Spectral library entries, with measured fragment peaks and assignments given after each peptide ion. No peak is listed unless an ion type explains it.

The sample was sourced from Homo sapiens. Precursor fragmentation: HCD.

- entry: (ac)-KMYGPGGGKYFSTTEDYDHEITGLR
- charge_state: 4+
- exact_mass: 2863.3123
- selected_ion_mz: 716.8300
Ion m/z  norm. int.  assignment
110.072  22.53  imm. H
120.081  51.92  imm. F
136.076  75.75  imm. Y
143.118  16.43  a(1)
158.093  12.10  y(1)-17
171.113  34.89  b(1)
175.120  32.18  y(1)
345.226  19.58  y(3)
413.233  49.23  y(7)^2
416.157  7.91  int. YDH
446.274  40.52  y(4)
552.278  44.42  y(9)^2
559.359  54.77  y(5)
609.791  36.38  y(10)^2
665.304  15.27  y(11)-18^2
674.311  39.17  y(11)^2
688.402  73.83  y(6)
692.332  15.00  y(17)^3
724.839  67.99  y(12)^2
766.359  22.78  y(13)-18^2
775.366  56.78  y(13)^2
809.876  18.72  y(14)-18^2
810.365  22.29  y(14)-17^2
818.877  100.00  y(14)^2
825.467  66.84  y(7)
859.726  36.15  b(23)^3
892.409  84.10  y(15)^2
940.486  38.77  y(8)
973.947  46.55  y(16)^2
1037.998  26.60  y(17)^2
1103.552  19.27  y(9)
1218.588  22.57  y(10)
1347.625  13.57  y(11)
$$$$
Confidence in the match: 0.90

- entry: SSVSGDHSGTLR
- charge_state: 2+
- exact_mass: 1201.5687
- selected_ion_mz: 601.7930
Ion m/z  norm. int.  assignment
110.072  22.26  imm. H
147.077  12.21  a(2)
159.113  4.43  int. SV-28
169.098  9.75  int. SV-18
175.072  23.51  b(2)
175.119  31.19  y(1)
187.108  14.43  int. SV
187.144  9.90  int. TL-28
215.140  10.53  int. TL
256.130  35.34  b(3)-18
274.140  12.98  b(3)
288.202  5.71  y(2)
335.685  16.47  y(6)^2
343.162  3.83  b(4)-18
361.173  3.49  b(4)
421.710  14.87  y(8)^2
446.269  12.32  y(4)
456.225  20.12  y(9)-18^2
465.227  57.97  y(9)^2
505.756  3.12  y(10)-18^2
514.761  53.15  y(10)^2
533.304  40.04  y(5)
558.276  18.99  y(11)^2
592.788  26.83  parent-18^2
670.365  45.91  y(6)
785.396  10.65  y(7)
824.404  4.33  y(8)-18
842.406  40.47  y(8)
911.435  12.89  y(9)-18
929.444  100.00  y(9)
1028.510  15.50  y(10)
1115.535  4.75  y(11)
$$$$
Confidence in the match: 0.99

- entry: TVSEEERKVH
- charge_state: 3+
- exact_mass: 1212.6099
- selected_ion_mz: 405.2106
Ion m/z  norm. int.  assignment
102.054  2.19  imm. E
110.071  16.12  imm. H
156.076  52.39  y(1)
173.128  93.48  a(2)
189.087  7.07  int. SE-28
201.123  11.48  b(2)
217.081  7.39  int. SE
255.144  4.04  y(2)
334.695  4.71  y(5)^2
383.235  1.22  y(3)
399.215  6.93  y(6)^2
454.732  2.71  y(7)-18^2
463.736  6.49  y(7)^2
498.247  9.85  y(8)-18^2
507.252  100.00  y(8)^2
539.334  1.82  y(4)
547.779  2.68  y(9)-18^2
548.273  1.28  y(9)-17^2
556.788  11.16  y(9)^2
668.377  2.90  y(5)
780.396  1.07  y(6)-17
797.424  9.09  y(6)
926.466  1.72  y(7)
1013.501  2.58  y(8)
$$$$
Confidence in the match: 0.99

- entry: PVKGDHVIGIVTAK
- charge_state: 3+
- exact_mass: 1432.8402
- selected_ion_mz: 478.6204
Ion m/z  norm. int.  assignment
110.071  5.96  imm. H
129.102  70.71  y(1)-18
130.086  26.40  y(1)-17
147.112  39.88  y(1)
169.133  78.34  a(2)
197.128  32.29  b(2)
200.140  7.69  y(2)-18
201.123  12.06  y(2)-17
218.149  21.25  y(2)
270.182  3.77  int. VIG
310.114  8.21  int. GDH
317.668  33.07  b(6)^2
319.197  40.27  y(3)
367.202  42.19  b(7)^2
371.231  3.56  int. GIVT
409.184  6.84  int. GDHV
418.266  18.16  y(4)
423.745  6.50  b(8)^2
438.210  17.83  int. KGDH
452.256  17.35  b(9)^2
472.618  7.70  parent-18^3
497.274  3.63  b(5)
508.797  16.48  b(10)^2
555.316  11.35  y(11)^2
558.334  7.33  b(11)^2
588.370  66.48  y(6)
606.335  7.45  a(6)
619.365  67.17  y(12)^2
634.333  32.87  b(6)
668.897  29.83  y(13)^2
701.454  100.00  y(7)
733.392  10.85  b(7)
800.523  17.43  y(8)
$$$$
Confidence in the match: 0.99